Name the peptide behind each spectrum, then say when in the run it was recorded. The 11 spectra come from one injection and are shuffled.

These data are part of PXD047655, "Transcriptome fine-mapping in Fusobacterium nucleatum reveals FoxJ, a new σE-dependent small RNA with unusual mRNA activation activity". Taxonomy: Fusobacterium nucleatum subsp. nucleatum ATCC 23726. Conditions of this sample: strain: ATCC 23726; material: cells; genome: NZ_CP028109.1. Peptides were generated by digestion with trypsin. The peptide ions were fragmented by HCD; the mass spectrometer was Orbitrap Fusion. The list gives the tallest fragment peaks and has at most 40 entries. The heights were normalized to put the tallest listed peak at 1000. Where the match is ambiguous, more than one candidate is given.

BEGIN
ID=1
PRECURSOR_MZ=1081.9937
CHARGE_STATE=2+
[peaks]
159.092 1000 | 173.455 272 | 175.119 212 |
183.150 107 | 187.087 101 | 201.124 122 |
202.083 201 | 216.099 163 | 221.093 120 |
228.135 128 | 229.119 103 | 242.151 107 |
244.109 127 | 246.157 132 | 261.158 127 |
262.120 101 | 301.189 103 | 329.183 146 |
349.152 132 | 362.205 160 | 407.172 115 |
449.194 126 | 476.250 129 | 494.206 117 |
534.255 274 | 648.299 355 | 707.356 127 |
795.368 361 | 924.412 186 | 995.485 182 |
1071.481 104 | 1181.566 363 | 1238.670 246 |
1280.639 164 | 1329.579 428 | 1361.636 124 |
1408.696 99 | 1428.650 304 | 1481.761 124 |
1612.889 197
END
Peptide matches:
  YGWSAGIVGSNFEFNGDTNK, 99%
Peak identities: 159.09 (Imm-W), 1329.58 (y12), 795.37 (y7), 648.30 (y6), 1428.65 (y13), 534.26 (y5), 202.08 (internal-SN), 924.41 (y8), 216.10 (internal-TN), 362.21 (y3), 329.18 (internal-SAGI), 349.15 (internal-SNF), 244.11 (internal-GW), 261.16 (y2), 221.09 (b2), 494.21 (b4), 407.17 (b3), 242.15 (internal-AGI), 1071.48 (y9), 262.12 (internal-NF)
Elution time: 100.4 minutes

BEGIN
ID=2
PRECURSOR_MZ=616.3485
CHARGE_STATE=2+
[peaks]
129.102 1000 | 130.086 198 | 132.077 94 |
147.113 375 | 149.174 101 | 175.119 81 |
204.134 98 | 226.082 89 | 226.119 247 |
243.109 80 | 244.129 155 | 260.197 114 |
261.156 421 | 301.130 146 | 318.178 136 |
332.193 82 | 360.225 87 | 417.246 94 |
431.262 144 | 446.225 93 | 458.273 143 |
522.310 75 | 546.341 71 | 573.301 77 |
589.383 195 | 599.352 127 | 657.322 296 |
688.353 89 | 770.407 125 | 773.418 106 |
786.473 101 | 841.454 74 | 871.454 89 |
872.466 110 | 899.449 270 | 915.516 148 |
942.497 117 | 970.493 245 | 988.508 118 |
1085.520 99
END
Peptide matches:
  STKEEIIAVNK, 99%
Peak identities: 129.10 (y1-H2O), 261.16 (y2), 147.11 (y1), 130.09 (y1-NH3), 244.13 (y2-NH3), 915.52 (y8), 431.26 (y4), 872.47 (b8), 786.47 (y7), 446.23 (b4), 688.35 (b6), 360.23 (y3), 522.31 (y9++)
Elution time: 46.6 minutes

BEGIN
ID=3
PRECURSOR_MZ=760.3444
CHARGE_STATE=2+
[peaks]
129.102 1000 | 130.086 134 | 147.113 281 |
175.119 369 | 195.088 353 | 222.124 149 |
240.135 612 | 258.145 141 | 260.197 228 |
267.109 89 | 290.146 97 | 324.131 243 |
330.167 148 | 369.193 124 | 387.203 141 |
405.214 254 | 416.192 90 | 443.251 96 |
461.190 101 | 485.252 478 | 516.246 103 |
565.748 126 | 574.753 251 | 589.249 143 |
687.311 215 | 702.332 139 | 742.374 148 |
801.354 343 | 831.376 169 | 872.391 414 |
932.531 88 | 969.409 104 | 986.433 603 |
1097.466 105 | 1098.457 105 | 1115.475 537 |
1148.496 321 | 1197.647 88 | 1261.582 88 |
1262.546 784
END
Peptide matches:
  EKFENANSDFYR, 99%
Peak identities: 1262.55 (y10), 240.14 (b2-H2O), 986.43 (y8), 1115.48 (y9), 485.25 (y3), 872.39 (y7), 175.12 (y1), 801.35 (y6), 405.21 (b3), 687.31 (y5), 387.20 (b3-H2O), 258.15 (b2), 1098.46 (y9-NH3), 1097.47 (y9-H2O), 969.41 (y8-NH3), 516.25 (b4-H2O)
Elution time: 55.2 minutes

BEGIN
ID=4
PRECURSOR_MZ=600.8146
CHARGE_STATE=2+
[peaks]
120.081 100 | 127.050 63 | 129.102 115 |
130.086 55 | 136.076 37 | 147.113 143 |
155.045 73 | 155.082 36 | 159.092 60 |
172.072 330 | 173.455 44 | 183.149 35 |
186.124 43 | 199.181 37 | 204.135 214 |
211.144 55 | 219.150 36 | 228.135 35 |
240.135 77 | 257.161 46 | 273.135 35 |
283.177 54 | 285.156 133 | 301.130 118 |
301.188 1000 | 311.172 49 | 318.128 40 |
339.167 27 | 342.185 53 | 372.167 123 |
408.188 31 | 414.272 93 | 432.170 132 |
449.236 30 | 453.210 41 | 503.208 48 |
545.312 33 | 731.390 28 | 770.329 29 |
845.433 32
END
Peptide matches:
  GNLANWMIPGK, 99%
Peak identities: 301.19 (y3), 172.07 (b2), 204.14 (y2), 147.11 (y1), 285.16 (b3), 432.17 (internal-NWM), 372.17 (internal-ANW), 301.13 (internal-NW), 129.10 (y1-H2O), 414.27 (y4), 155.05 (b2-NH3), 159.09 (Imm-W), 211.14 (internal-IP), 130.09 (y1-NH3), 283.18 (y3-H2O), 342.19 (internal-MIP), 503.21 (internal-ANWM), 257.16 (a3), 186.12 (y2-H2O), 453.21 (b5-NH3), 318.13 (internal-WM), 155.08 (internal-PG), 183.15 (internal-IP-CO), 228.14 (internal-NL), 273.14 (internal-NW-CO), 545.31 (y5), 845.43 (y7), 770.33 (b7-NH3), 731.39 (y6), 339.17 (b4-NH3)
Elution time: 90.0 minutes

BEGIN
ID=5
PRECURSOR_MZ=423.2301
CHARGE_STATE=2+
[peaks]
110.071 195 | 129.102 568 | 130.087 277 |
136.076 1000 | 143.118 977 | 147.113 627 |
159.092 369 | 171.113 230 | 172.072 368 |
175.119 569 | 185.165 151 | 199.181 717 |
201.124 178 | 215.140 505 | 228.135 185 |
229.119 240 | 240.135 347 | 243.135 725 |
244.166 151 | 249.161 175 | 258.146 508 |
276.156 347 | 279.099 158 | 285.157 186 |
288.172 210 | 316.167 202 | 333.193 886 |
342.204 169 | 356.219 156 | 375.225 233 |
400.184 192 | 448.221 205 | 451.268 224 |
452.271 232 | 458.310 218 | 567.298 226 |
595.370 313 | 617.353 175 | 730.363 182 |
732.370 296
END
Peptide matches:
  IGNLDWK, 99%
Peak identities: 143.12 (a2), 333.19 (y2), 147.11 (y1), 129.10 (y1-H2O), 159.09 (Imm-W), 732.37 (y6), 130.09 (y1-NH3), 171.11 (b2), 448.22 (y3), 316.17 (y2-NH3), 400.18 (internal-GNLD), 285.16 (b3)
Elution time: 66.7 minutes

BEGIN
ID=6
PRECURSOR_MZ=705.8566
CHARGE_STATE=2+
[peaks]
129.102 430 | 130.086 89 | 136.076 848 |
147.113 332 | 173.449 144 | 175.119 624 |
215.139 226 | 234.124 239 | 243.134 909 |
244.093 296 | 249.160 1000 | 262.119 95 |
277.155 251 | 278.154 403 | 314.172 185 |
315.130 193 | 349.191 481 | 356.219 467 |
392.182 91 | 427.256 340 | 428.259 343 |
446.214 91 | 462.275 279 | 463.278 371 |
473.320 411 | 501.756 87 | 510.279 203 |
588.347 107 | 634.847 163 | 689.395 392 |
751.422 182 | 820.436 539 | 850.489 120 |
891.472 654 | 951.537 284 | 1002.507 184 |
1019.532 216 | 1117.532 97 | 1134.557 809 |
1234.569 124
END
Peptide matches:
  YIDQAMTDAVKR, 99%
Peak identities: 249.16 (a2), 136.08 (Imm-Y), 1134.56 (y10), 891.47 (y8), 175.12 (y1), 820.44 (y7), 473.32 (y4), 689.40 (y6), 244.09 (internal-DQ), 277.16 (b2), 1019.53 (y9), 315.13 (internal-DQA), 1002.51 (y9-NH3), 588.35 (y5), 1117.53 (y10-NH3), 392.18 (b3), 501.76 (y9-NH3++)
Elution time: 56.8 minutes

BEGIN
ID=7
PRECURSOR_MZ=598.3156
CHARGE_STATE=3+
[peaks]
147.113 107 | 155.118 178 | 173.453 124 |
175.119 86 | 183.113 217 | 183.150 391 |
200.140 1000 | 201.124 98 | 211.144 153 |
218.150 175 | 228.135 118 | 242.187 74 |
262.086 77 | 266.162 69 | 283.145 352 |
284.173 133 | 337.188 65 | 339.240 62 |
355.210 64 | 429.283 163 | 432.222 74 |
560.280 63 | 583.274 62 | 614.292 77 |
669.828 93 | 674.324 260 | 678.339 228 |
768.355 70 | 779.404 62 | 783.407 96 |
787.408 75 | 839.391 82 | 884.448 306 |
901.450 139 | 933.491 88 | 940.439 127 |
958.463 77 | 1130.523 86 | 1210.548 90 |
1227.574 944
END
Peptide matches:
  NIPIKPNDNINQQER, 99%
Peak identities: 200.14 (a2), 1227.57 (y10), 183.15 (internal-IP-CO), 674.32 (y5), 678.34 (y11++), 211.14 (internal-IP), 901.45 (y7), 228.14 (b2), 783.41 (y13++), 669.83 (y11-NH3++), 1210.55 (y10-NH3), 1130.52 (y9), 175.12 (y1), 614.29 (y10++), 787.41 (y6), 432.22 (y3), 242.19 (internal-IK), 560.28 (y4), 339.24 (internal-PIK)
Elution time: 52.7 minutes

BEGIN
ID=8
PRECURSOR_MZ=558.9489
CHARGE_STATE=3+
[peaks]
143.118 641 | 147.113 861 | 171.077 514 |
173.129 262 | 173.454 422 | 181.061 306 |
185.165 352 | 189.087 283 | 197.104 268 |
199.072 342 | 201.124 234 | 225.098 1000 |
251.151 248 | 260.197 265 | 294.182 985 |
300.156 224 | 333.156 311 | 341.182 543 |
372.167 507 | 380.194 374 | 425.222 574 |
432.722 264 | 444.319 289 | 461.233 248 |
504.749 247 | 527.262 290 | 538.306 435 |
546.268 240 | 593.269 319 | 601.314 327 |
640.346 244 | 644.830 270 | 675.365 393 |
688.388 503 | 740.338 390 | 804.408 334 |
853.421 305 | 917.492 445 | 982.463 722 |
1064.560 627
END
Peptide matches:
  ESGISHFIEHLMFK, 99%
Peak identities: 225.10 (internal-SH), 294.18 (y2), 147.11 (y1), 982.46 (b9-H2O), 1064.56 (y8), 425.22 (y3), 372.17 (internal-SHF), 917.49 (y7), 538.31 (y4), 675.37 (y5), 740.34 (b7-H2O), 380.19 (internal-IEH), 199.07 (b2-H2O), 804.41 (y6), 601.31 (y9++), 593.27 (b6-H2O), 853.42 (b8-H2O), 527.26 (internal-HFIE), 189.09 (a2), 644.83 (y10++), 197.10 (internal-SH-CO), 173.13 (internal-IS-CO), 251.15 (internal-HL), 201.12 (internal-IS)
Elution time: 112.5 minutes

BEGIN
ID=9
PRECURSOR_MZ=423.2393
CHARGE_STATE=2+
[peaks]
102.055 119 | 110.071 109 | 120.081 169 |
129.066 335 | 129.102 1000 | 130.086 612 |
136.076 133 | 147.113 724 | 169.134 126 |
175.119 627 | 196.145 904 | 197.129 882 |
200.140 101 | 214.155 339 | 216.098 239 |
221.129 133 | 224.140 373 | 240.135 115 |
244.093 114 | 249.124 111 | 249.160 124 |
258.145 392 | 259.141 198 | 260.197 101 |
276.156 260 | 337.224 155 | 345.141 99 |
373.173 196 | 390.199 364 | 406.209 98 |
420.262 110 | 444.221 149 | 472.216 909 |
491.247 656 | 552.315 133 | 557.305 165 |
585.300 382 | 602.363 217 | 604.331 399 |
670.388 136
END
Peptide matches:
  QILTNEK, 99%
Peak identities: 129.10 (y1-H2O), 147.11 (y1), 491.25 (y4), 130.09 (y1-NH3), 604.33 (y5), 258.15 (y2-H2O), 224.14 (b2-H2O), 390.20 (y3), 214.16 (a2), 276.16 (y2), 373.17 (y3-NH3), 337.22 (b3-H2O), 552.32 (b5-H2O), 102.06 (Imm-E), 345.14 (internal-TNE)
Elution time: 34.4 minutes

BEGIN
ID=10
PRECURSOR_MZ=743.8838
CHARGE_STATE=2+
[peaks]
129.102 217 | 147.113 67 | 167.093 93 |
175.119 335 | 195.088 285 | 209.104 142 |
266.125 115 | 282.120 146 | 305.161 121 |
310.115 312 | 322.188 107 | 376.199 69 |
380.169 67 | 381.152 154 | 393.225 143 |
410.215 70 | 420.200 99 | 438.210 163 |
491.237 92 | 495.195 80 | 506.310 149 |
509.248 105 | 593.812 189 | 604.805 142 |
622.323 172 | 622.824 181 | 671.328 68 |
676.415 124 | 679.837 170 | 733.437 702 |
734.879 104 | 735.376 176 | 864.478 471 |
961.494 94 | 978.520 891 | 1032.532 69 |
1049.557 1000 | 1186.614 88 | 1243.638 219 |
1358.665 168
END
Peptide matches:
  KDGHANMGGILAFR, 99%
Peak identities: 1049.56 (y10), 978.52 (y9), 733.44 (y7), 864.48 (y8), 175.12 (y1), 310.12 (internal-DGH), 195.09 (internal-GH), 1243.64 (y12), 593.81 (y11++), 622.82 (y12++ iso1), 735.38 (prec-NH3++), 622.32 (y12++), 679.84 (y13++), 1358.67 (y13), 438.21 (b4), 381.15 (internal-DGHA), 506.31 (y4), 393.23 (y3), 209.10 (internal-HA), 676.42 (y6), 305.16 (y2-NH3), 266.13 (internal-GHA), 322.19 (y2), 509.25 (b5), 734.88 (prec-H2O++), 420.20 (b4-H2O), 961.49 (y9-NH3), 167.09 (internal-GH-CO), 491.24 (b10++), 1186.61 (y11), 410.22 (a4), 376.20 (y3-NH3), 1032.53 (y10-NH3), 671.33 (y13-NH3++), 380.17 (internal-GHAN)
Elution time: 75.1 minutes

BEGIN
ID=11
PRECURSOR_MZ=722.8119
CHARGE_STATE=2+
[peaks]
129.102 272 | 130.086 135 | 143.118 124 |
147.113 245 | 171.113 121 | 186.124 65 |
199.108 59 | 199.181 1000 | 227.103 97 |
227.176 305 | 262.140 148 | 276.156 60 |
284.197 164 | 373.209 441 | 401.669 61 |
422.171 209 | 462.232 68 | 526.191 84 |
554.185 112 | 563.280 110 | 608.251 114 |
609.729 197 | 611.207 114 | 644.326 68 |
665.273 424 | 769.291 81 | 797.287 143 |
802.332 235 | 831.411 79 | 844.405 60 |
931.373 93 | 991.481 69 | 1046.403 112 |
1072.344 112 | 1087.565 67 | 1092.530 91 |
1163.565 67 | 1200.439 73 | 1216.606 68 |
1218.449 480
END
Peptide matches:
  LIGDDEHGWC[Carbamidomethyl]DK, 99%
Peak identities: 199.18 (a2), 1218.45 (y10), 665.27 (y5), 227.18 (b2), 129.10 (y1-H2O), 147.11 (y1), 802.33 (y6), 422.17 (y3), 609.73 (y10++), 284.20 (b3), 262.14 (y2), 130.09 (y1-NH3), 143.12 (internal-IG-CO), 171.11 (internal-IG), 608.25 (y4), 1046.40 (y8), 931.37 (y7), 1200.44 (y10-H2O), 401.67 (y6++)
Looks chimeric with: LLEAGKTELDPEK, charge 2, m/z 721.89; its peaks: 276.16 (y2), 373.21 (y3), 831.41 (y7), 1087.57 (y10), 1216.61 (y11)
Elution time: 56.4 minutes